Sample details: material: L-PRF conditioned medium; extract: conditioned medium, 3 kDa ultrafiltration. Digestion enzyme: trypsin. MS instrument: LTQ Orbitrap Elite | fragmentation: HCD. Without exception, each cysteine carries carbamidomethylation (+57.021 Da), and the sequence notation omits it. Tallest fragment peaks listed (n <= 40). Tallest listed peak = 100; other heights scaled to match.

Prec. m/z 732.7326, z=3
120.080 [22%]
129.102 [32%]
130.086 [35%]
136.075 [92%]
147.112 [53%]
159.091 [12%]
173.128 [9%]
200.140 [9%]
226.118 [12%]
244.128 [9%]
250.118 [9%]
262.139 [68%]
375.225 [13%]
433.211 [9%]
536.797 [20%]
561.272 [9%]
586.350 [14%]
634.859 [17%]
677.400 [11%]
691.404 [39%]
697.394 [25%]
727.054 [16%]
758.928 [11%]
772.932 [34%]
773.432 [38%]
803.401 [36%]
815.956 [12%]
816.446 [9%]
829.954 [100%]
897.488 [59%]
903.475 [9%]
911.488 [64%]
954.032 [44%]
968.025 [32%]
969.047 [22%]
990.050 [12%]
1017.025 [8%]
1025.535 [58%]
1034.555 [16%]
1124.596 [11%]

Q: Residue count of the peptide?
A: Number of residues: 17.

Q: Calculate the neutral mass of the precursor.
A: The value is 2195.176 Da, the product of (m/z − 1.00728) and 3.

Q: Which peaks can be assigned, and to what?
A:
| m/z | ion |
|---|---|
| 120.080 | imm F |
| 129.102 | y1-H2O |
| 130.086 | y1-NH3 |
| 136.075 | imm Y |
| 147.112 | y1 |
| 244.128 | y2-H2O |
| 262.139 | y2 |
| 375.225 | y3 |
| 536.797 | b8^2 |
| 561.272 | b4 |
| 634.859 | b10^2 |
| 691.404 | b11^2 |
| 697.394 | y11^2 |
| 727.054 | parent-NH3^3 |
| 772.932 | b12^2 |
| 773.432 | b12^2 isotope |
| 803.401 | b6 |
| 829.954 | b13^2 |
| 911.488 | b14^2 |
| 968.025 | b15^2 |
| 1017.025 | b16-NH3^2 |
| 1025.535 | b16^2 |
| 1124.596 | y9 |

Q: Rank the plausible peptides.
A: RFEQLELRPVLYNYLDK
Confidence: 99%

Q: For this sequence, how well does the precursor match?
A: Expected m/z 732.7319; deviation +0.9 ppm.

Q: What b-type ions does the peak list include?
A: b4, b6, b8, b10, b11, b12, b13, b14, b15 and b16.